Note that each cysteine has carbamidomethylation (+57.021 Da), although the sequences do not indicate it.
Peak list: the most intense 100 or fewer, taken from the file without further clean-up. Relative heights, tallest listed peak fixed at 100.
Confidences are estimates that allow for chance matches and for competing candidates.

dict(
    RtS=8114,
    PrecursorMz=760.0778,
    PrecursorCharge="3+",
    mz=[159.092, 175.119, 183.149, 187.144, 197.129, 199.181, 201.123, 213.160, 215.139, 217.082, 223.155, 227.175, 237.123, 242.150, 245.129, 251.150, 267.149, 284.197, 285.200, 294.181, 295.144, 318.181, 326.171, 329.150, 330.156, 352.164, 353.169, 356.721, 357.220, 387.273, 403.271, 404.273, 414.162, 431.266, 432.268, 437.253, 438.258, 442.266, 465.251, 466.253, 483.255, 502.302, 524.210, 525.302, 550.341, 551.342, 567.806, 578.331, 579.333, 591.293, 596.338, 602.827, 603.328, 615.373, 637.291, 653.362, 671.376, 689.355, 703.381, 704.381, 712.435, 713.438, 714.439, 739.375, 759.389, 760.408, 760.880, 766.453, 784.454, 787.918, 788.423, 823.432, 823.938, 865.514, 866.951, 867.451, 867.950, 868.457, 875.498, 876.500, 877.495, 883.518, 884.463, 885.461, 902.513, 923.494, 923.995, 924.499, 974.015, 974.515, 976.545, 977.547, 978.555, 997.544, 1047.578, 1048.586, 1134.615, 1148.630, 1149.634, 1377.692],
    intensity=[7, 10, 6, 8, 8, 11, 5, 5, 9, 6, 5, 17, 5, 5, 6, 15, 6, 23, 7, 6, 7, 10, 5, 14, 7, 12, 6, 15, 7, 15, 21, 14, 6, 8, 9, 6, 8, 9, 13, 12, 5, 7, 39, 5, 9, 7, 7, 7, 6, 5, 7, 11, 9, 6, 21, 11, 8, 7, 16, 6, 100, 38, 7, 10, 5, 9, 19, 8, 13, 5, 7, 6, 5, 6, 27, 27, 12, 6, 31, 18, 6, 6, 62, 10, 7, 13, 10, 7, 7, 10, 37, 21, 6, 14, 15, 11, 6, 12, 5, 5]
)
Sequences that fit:
1. LTAGSLAGIVSCTATYPLDLVR 99%
Formula: C100H168N26O32S
Theoretical neutral mass: 2277.2039 Da
Bond coverage: 13 of 21
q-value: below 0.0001
Protein's organism: Nematostella vectensis
Observed mass: 2277.212 Da
Stretches of unproven order: L1-T2, A3-G8, S11-C12, L20-V21
Peak annotations:
175.119 y1
387.273 y3
502.302 y4
615.373 y5
712.435 y6
356.721 y6^2+
875.498 y7
438.258 y7^2+
976.545 y8
1047.578 y9
1148.630 y10
215.139 b2
671.376 b8
784.454 b9
883.518 b10
1377.692 y12-H2O
689.355 y12-H2O^2+
739.375 y13-NH3^2+
197.129 b2-H2O
525.302 b6-H2O
596.338 b7-H2O
653.362 b8-H2O
766.453 b9-H2O
865.514 b10-H2O
187.144 a2
242.150 int(LAG)
326.171 int(PLD)
357.220 y6^2+ M+1
713.438 y6 M+1
714.439 y6 M+2
876.500 y7 M+1
977.547 y8 M+1
978.555 y8 M+2
1048.586 y9 M+1
1149.634 y10 M+1

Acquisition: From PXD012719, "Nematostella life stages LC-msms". The sample comes from Nematostella vectensis. Digestion: trypsin. Tandem mass spectra were obtained on Q Exactive by means of HCD fragmentation.